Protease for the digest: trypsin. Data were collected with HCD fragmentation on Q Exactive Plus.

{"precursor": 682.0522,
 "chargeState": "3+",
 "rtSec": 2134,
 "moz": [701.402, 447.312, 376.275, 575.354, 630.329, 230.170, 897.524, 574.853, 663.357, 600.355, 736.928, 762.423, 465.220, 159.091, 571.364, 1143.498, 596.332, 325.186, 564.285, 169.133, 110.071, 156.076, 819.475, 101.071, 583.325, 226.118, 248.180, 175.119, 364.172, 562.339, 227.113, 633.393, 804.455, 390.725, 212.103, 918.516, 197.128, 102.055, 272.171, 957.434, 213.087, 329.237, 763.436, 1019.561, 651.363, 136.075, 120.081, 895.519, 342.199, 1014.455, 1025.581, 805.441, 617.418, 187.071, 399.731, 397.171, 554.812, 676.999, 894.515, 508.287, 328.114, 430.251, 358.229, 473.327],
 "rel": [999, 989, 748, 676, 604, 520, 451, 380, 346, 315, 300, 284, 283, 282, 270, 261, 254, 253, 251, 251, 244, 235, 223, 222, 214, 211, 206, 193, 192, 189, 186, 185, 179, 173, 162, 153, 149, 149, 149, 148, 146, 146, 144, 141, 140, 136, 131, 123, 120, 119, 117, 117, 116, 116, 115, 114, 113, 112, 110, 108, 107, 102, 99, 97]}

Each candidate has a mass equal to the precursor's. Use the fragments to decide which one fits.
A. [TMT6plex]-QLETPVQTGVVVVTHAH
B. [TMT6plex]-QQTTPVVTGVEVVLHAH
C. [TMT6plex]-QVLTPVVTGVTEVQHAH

[TMT6plex]-QLETPVQTGVVVVTHAH, candidate A. Totals of matched b and y ions: 14 for A, 4 for B and 4 for C.

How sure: 99%
Interpreted peaks:
101.071,imm Q
102.055,imm E
110.071,imm H
156.076,y1
227.113,y2
230.170,cleaved tag
325.186,int. PVQ
358.229,b1
364.172,y3
465.220,y4
564.285,y5
583.325,b3-NH3
600.355,b3
663.357,y6
701.402,b4
762.423,y7
897.524,b6
918.516,y9
1019.561,y10
1025.581,b7